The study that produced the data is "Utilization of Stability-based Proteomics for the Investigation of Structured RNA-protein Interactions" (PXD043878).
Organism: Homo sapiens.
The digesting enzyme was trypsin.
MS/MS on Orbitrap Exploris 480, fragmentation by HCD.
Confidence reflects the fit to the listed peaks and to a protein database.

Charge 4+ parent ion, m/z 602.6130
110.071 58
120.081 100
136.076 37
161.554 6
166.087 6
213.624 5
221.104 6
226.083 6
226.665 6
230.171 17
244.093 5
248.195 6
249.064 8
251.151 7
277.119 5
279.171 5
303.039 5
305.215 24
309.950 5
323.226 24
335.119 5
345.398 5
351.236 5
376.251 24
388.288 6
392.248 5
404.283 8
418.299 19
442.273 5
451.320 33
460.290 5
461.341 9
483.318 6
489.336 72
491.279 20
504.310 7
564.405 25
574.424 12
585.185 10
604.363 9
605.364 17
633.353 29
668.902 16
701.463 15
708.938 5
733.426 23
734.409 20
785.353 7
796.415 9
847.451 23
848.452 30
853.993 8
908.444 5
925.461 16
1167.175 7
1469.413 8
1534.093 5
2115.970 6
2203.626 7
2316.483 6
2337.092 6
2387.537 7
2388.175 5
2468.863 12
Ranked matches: {"[TMTpro]-VK[TMTpro]ELEEELQHLK[TMTpro]": "99%"}
PTMs: a TMTpro tag on the N-terminus, a TMTpro tag on K2 and a TMTpro tag on K12
Formula: C90[13C]21H186N20[15N]6O31
From protein: TATA element modulatory factor (TMF1, P82094)
Residues: 597-608
Taxon: Homo sapiens
Residues whose order the peaks leave open: K2-E3, L4-E6, L8-Q9
Marked peaks: 110.071 -> imm(H) | 305.215 -> whole tag | 351.236 -> y3++ | 404.283 -> b1+ | 451.320 -> y1+ | 483.318 -> b3++ | 564.405 -> y2+ | 668.902 -> b6++ | 701.463 -> y3+ | 733.426 -> b7++ | 853.993 -> b9++